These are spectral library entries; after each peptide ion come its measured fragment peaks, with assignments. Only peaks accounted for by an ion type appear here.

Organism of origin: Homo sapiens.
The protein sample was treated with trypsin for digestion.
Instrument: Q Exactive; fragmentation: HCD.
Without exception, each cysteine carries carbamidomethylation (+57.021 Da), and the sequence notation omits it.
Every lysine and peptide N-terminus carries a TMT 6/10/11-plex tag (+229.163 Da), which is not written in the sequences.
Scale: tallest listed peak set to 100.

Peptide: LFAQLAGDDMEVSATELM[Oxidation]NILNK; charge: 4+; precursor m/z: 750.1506
1420.702 (rel. 3) [b11+]
1414.808 (rel. 5) [y11-CH4SO+]
1327.777 (rel. 3) [y10-CH4SO+]
1256.735 (rel. 3) [y9-CH4SO+]
1160.614 (rel. 20) [b9+]
1155.692 (rel. 3) [y8-CH4SO+]
1045.589 (rel. 3) [b8+]
1026.651 (rel. 9) [y7-CH4SO+]
913.570 (rel. 6) [y6-CH4SO+]
873.541 (rel. 15) [b6+]
830.529 (rel. 6) [y5+]
813.504 (rel. 4) [y5-NH3+]
802.502 (rel. 34) [b5+]
774.508 (rel. 4) [a5+]
716.486 (rel. 7) [y4+]
689.419 (rel. 100) [b4+]
661.423 (rel. 13) [a4+]
603.403 (rel. 67) [y3+]
561.360 (rel. 34) [b3+]
533.366 (rel. 3) [a3+]
490.321 (rel. 54) [b2+]
473.295 (rel. 3) [y2-NH3+]
462.328 (rel. 3) [a2+]
376.276 (rel. 23) [y1+]
376.118 (rel. 4) [DME internal]
359.120 (rel. 10) [AGDD internal]
343.254 (rel. 15) [b1+]
315.259 (rel. 5) [a1+]
288.083 (rel. 10) [GDD internal]
261.090 (rel. 7) [ME internal]
247.075 (rel. 4) [DM internal]
244.092 (rel. 5) [AGD internal]
233.095 (rel. 3) [ME-CO internal]
231.097 (rel. 3) [TE internal]
230.170 (rel. 25) [intact tag]
219.080 (rel. 5) [DM-CO internal]
185.128 (rel. 3) [LA internal]
Confidence in the match: 85%
Could also be: LFAQLAGDDM[Oxidation]EVSATELMNILNK (prob. 15%)

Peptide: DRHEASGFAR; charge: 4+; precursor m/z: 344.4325
621.331 (rel. 6) [b3-NH3+]
537.278 (rel. 17) [y5+]
519.267 (rel. 5) [y5-H2O+]
501.299 (rel. 29) [b2+]
491.749 (rel. 10) [b7++]
484.272 (rel. 6) [b2-NH3+]
482.744 (rel. 6) [b7-H2O++]
463.237 (rel. 12) [b6++]
454.233 (rel. 17) [b6-H2O++]
450.246 (rel. 29) [y4+]
419.722 (rel. 18) [b5++]
411.211 (rel. 6) [b5-NH3++]
393.225 (rel. 23) [y3+]
384.203 (rel. 50) [b4++]
375.690 (rel. 18) [b4-NH3++]
375.197 (rel. 5) [b4-H2O++]
319.682 (rel. 38) [b3++]
311.169 (rel. 17) [b3-NH3++]
280.150 (rel. 11) [b5+++]
256.471 (rel. 8) [b4+++]
251.153 (rel. 17) [b2++]
246.156 (rel. 93) [y2+]
230.170 (rel. 31) [intact tag]
229.130 (rel. 22) [y2-NH3+]
213.457 (rel. 7) [b3+++]
205.097 (rel. 6) [GF internal]
177.102 (rel. 10) [GF-CO internal]
175.119 (rel. 64) [y1+]
158.092 (rel. 22) [y1-NH3+]
120.081 (rel. 100) [imm(F)]
Confidence in the match: 99%